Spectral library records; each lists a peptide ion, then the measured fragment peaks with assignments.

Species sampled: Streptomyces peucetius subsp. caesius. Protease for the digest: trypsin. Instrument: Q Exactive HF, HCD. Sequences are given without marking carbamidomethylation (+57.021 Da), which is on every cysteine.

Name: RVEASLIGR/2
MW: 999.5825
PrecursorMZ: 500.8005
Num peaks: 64
70.066 47
72.081 21 immonium V
74.061 9
84.045 11 immonium E-H2O
84.081 15
86.097 62 immonium L/I
101.071 7
102.055 24 immonium E
110.072 11
112.087 23 immonium R-NH3
115.087 10
116.071 11
129.066 6
129.103 19
136.076 6
143.082 6
143.118 10
157.109 17 y1-H2O
158.093 22 y1-NH3
161.092 10
167.093 15
169.134 19
171.077 19
175.119 91 y1
187.108 6
189.087 8
197.129 8
199.072 7
211.156 14
215.115 19 y2-NH3
224.900 7
227.103 7
239.150 7 b2-NH3
271.177 6
274.187 42
288.203 60
300.118 7
326.173 8
328.197 6 y3-NH3
342.705 12
359.241 9
385.219 7 b3
483.265 9
488.282 12
491.796 12 parent-H2O^2
492.286 100 parent-NH3^2
515.332 11
543.292 7 b5
586.371 12
587.359 8
605.847 11
616.375 16 y6
639.348 6 b6-NH3
655.383 8
656.371 29 b6
657.389 12
684.404 39
741.459 9 a7
744.440 7
745.421 18 y7
769.454 11 b7
826.477 11 b8
844.490 17 y8
941.540 6
Chance of being right: 99%

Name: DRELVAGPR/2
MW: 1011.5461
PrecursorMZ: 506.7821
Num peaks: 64
72.081 9 immonium V
84.045 6 immonium E-H2O
84.081 19
86.097 34 immonium L/I
88.040 4 a1
101.071 19
102.055 7 immonium E
110.072 15
112.087 11 immonium R-NH3
115.087 7
127.087 6
129.103 26
130.086 5
136.076 5
146.092 5
147.113 9
157.108 5 y1-H2O
158.092 8 y1-NH3
175.119 38 y1
183.113 5
193.097 5
201.123 5
212.102 4
214.640 5
215.140 15
224.552 13
229.119 9
237.100 4
249.096 5
255.109 13 b2-NH3
255.145 12 y2-NH3
257.124 4
272.138 8 b2
272.172 4 y2
301.504 6
312.166 13 y3-NH3
328.162 7
329.191 9 y3
337.884 9
356.673 6
383.199 4 y4-NH3
384.152 10 b3-NH3
392.192 5
400.230 19 y4
403.233 4
409.232 4
440.752 4 y8-NH3^2
441.256 6
449.267 100 y8^2
476.273 5
478.328 5
486.264 4
489.750 4
497.238 5 b4-NH3
498.268 18 parent-NH3^2
499.299 14 y5
499.933 5
516.743 8
580.793 8
612.381 12 y6
613.325 4 b5
637.839 4
684.369 10 b6
741.422 22 y7
Chance of being right: 99%

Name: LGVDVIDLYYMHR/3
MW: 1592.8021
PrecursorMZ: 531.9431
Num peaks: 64
110.072 28 immonium H
119.049 7
120.081 22
129.102 47 int GV-CO
136.076 79 immonium Y
143.118 22 a2
147.113 8
153.102 43 b2-H2O
157.097 29 int GV
158.093 7 y1-NH3
169.097 9
171.113 34 b2
173.129 24
175.119 72 y1
183.113 9
185.165 18 int VI-CO
187.108 81 int VD-CO
201.105 47
201.124 24
209.103 9
213.159 7 int VI
215.103 46 int VD
219.150 13
225.160 8
229.096 17
229.123 14
239.095 9
245.129 15
247.144 11
252.146 10
272.124 81 int GVD
295.150 11 y2-NH3
312.178 23 y2
314.171 11 int VDV
328.186 20 int DVI
342.201 7 int IDL
343.197 24
371.192 19 int GVDV
385.214 18
392.196 27
393.251 11
433.235 13
439.255 7
443.218 61 y3
456.280 8 a5
463.270 9
484.278 8 b5
491.263 13
508.253 10
575.327 8
606.282 80 y4
637.371 92
716.405 8
717.407 10
753.414 13
768.404 17
769.345 75 y5
865.462 20
882.430 51 y6
980.431 6 y7-NH3
997.456 100 y7
1000.452 7
1110.540 43 y8
1324.633 7 y10
Chance of being right: 99%